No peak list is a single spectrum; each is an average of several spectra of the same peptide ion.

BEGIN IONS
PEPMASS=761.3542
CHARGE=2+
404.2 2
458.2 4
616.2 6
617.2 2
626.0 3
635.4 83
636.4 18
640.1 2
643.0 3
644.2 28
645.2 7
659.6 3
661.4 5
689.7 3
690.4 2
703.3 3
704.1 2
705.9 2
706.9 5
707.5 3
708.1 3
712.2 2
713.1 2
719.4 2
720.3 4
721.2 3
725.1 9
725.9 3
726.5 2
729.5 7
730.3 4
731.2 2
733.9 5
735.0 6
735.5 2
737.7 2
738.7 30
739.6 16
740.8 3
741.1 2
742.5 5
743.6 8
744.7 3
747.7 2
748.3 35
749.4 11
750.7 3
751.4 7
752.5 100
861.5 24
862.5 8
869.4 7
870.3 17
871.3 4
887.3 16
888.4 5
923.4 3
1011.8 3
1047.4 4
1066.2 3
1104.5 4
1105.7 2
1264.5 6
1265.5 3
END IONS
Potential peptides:
  QEC(+57.02)GWLLPTMMR, probability 99%
Matched intensity: 68%
Bonds covered: 6 of 11
Matched peaks: 752.5 [precursor-18^2] | 635.4 [y5] | 748.3 [y6] | 644.2 [b5-17] | 861.5 [y7] | 636.4 [y5 isotope] | 870.3 [b7-17] | 887.3 [b7] | 749.4 [y6 isotope] | 862.5 [y7 isotope] | 645.2 [b5-17 isotope] | 869.4 [b7-18] | 1264.5 [y10] | 888.4 [b7 isotope] | 661.4 [b5] | 871.3 [b7-17 isotope] | 458.2 [b4-17] | 1104.5 [y9] | 1047.4 [y8] | 1265.5 [y10 isotope] | 1105.7 [y9 isotope]

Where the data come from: Sample from Rattus norvegicus. Fragmentation was carried out by CID. Low-resolution MS/MS; allow 0.5 m/z on fragment masses.